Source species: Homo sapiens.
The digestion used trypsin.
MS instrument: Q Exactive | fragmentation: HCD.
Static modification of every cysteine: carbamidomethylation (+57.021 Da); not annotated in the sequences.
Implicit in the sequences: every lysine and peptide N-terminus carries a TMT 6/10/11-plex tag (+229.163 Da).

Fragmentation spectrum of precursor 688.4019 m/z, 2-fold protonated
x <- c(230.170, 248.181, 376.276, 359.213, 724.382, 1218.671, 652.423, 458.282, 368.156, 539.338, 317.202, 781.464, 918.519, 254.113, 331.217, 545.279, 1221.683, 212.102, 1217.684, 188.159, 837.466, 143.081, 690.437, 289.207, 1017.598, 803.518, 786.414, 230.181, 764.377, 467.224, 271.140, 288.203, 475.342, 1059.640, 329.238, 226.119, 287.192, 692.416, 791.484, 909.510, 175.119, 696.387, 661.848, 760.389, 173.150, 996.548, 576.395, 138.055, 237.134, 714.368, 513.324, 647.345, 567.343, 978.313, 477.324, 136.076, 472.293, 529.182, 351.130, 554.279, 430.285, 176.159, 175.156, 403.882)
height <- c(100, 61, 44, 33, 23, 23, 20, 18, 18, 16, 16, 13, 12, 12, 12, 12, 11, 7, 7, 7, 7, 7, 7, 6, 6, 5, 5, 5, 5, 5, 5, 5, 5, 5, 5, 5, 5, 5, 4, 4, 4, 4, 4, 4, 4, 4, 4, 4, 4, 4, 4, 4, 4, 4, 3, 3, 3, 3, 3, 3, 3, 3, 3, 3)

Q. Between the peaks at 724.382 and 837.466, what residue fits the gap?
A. The difference is 113.084, which corresponds to leucine or isoleucine (L/I), residue mass 113.084.

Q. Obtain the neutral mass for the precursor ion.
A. 1374.789 Da, which is the difference m/z − 1.00728 multiplied by 2.

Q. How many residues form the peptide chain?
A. A total of 7 residues.

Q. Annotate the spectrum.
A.
  376.276 y1 +K
  539.338 y2 +Y
  652.423 y3 +L
  781.464 y4 +E
  918.519 y5 +H
  1017.598 y6 +V
  359.213 b1 +E
  458.282 b2 +V
  724.382 b4 +HE
  837.466 b5 +L
  331.217 a1
  430.285 a2
  567.343 a3
  696.387 a4
  136.076 imm(Y)
  230.170 intact tag

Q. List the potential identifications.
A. EVHELYK - 99%

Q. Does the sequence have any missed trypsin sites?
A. None present.

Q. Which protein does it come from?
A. RNA-binding protein RO60 (RO60, P10155), residues 208 to 214.

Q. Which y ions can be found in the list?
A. y1, y2, y3, y4, y5 and y6.